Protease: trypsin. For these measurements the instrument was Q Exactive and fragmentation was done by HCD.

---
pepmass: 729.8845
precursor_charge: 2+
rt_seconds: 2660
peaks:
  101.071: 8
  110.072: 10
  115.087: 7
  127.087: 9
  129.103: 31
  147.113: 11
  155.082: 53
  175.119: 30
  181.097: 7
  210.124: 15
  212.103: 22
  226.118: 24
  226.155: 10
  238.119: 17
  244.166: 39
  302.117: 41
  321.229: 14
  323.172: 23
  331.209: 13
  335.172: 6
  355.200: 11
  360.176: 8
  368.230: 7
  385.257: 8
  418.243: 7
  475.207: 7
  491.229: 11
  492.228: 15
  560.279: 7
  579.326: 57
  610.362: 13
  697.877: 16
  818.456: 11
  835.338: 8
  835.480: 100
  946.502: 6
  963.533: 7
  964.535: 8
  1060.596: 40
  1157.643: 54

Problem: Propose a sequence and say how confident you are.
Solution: PGM[Oxidation]PPQPQGPAPLR (prob. 99%)

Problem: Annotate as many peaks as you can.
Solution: 101.071 immonium Q; 127.087 a2; 155.082 b2; 175.119 y1; 226.118 int. PQ; 238.119 b3-CH4SO; 302.117 b3; 323.172 int. PPQ; 335.172 b4-CH4SO; 368.230 y3-NH3; 385.257 y3; 418.243 y8 2+; 579.326 y11 2+; 610.362 y6; 697.877 precursor-CH4SO 2+; 818.456 y8-NH3; 835.480 y8; 963.533 y9; 964.535 y9 isotope; 1060.596 y10; 1157.643 y11

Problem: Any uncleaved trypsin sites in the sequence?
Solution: No missed sites.

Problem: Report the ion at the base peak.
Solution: The annotation at m/z 835.480 is y8, which stands for the last 8 residues (PQGPAPLR), charge 1+.

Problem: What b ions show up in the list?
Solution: b2 and b3.

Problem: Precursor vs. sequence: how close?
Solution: Theoretical m/z 729.8797; mass error +6.5 ppm.